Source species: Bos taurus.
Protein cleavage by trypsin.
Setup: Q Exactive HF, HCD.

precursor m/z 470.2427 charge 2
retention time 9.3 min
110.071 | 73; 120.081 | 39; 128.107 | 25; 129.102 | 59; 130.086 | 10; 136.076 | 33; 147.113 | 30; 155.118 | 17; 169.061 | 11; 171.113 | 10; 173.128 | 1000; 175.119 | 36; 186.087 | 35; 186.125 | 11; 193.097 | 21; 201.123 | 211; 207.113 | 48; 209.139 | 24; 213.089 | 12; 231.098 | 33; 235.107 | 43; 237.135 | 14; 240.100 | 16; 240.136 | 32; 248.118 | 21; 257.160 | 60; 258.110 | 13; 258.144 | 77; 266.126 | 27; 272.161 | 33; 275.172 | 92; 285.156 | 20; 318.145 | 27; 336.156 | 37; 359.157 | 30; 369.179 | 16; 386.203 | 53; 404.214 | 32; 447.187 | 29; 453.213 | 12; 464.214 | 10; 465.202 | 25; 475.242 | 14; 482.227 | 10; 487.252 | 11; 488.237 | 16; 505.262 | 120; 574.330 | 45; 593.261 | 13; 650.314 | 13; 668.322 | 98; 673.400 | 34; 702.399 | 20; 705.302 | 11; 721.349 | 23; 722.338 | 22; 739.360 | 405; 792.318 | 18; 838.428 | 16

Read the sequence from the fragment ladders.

The uncharged mass of the precursor at m/z 470.2427 (2+) is 938.471 Da.

The y ladder begins at 19.018 (water plus a proton) and is read from the C-terminus:
y1 147.113: +128.095 = K
y2 275.172: +128.059 = Q
y3 404.214: +129.042 = E
y4 505.262: +101.048 = T
y5 668.322: +163.060 = Y
y6 739.360: +71.038 = A
y7 838.428: +99.068 = V
Last y ion to MH+: 101.05 = T

Start at 1.007 (a proton) and follow the b series from the N-terminus:
b2 201.123: +200.116 = a mass that would fit L/I + S, or T + V
b3 272.161: +71.038 = A

Answer: the peptide is TVAYTEQK, with calculated mass 938.471 Da.

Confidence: secure
Matched peaks: y1 (147.113) | y2 (275.172) | y3 (404.214) | y4 (505.262) | y5 (668.322) | y6 (739.360) | y7 (838.428) | b2 (201.123) | b3 (272.161) | y1-H2O (129.102) | y1-NH3 (130.086) | y2-H2O (257.160) | y2-NH3 (258.144) | y3-H2O (386.203) | y4-H2O (487.252) | y4-NH3 (488.237) | y5-H2O (650.314) | y6-H2O (721.349) | y6-NH3 (722.338) | a2 (173.128) | int(VA) (171.113) | int(AY-CO) (207.113) | int(TE) (231.098) | int(AY) (235.107) | int(EQ-H2O) (240.100) | int(EQ) (258.110) | int(AYT-H2O) (318.145) | int(AYT) (336.156) | int(TEQ) (359.157) | int(AYTE) (465.202) | Imm-Y (136.076)